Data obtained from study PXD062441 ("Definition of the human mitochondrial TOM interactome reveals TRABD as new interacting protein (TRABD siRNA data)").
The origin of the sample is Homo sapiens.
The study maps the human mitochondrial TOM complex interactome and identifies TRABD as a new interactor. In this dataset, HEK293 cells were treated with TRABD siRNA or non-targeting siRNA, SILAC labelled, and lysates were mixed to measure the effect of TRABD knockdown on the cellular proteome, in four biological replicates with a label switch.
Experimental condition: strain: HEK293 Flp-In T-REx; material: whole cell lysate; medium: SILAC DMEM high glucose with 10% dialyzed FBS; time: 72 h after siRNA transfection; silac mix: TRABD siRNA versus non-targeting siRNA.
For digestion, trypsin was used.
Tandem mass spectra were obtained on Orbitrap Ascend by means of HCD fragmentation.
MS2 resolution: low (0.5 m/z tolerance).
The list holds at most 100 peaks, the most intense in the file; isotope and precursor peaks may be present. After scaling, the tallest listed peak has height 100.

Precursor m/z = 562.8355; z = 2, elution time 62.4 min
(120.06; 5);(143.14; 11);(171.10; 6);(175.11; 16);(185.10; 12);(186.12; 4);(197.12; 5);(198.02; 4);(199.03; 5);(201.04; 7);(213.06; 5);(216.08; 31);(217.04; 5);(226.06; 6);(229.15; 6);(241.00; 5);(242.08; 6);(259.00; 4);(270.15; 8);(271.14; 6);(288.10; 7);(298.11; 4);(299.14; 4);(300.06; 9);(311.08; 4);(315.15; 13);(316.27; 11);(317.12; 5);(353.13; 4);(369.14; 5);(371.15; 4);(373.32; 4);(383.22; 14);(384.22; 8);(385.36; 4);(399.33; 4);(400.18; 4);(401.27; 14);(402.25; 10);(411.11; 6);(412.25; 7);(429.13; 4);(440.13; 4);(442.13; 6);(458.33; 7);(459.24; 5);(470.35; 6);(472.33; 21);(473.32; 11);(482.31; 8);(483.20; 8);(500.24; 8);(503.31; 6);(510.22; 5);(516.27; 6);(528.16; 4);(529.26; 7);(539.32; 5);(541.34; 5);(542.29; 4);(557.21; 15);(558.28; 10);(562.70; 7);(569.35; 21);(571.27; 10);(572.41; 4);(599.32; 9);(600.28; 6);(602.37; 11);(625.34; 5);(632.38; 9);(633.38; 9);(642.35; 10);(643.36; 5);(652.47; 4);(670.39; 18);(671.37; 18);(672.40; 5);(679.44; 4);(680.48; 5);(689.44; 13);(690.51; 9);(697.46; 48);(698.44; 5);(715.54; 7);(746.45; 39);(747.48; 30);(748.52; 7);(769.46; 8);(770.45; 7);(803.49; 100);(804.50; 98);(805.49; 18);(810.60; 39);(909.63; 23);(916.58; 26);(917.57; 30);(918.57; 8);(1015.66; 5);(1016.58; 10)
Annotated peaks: 185.10 y1, 199.03 b2-NH3, 216.08 b2, 298.11 b3-NH3, 315.15 b3, 482.31 y4, 539.32 b5-NH3, 569.35 y5, 625.34 b6-H2O, 643.36 b6, 679.44 y6-H2O, 680.48 y6-NH3, 697.46 y6, 698.44 y6 M+1, 810.60 y7, 909.63 y8
Possible peptides:
* TNVIQSLLAR(+10.01) (99%)
PTMs: a heavy SILAC label on R10 | Error: -2.2 ppm | Matched intensity: 20% | Backbone bonds with an ion: 6 of 9 | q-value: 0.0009 | Source protein: Phosphatidylinositol-3-phosphatase SAC1 (SACM1L, Q9NTJ5) | Neutral mass: 1123.656 Da | Order not fixed by the main ion series: T1-N2, L7-A9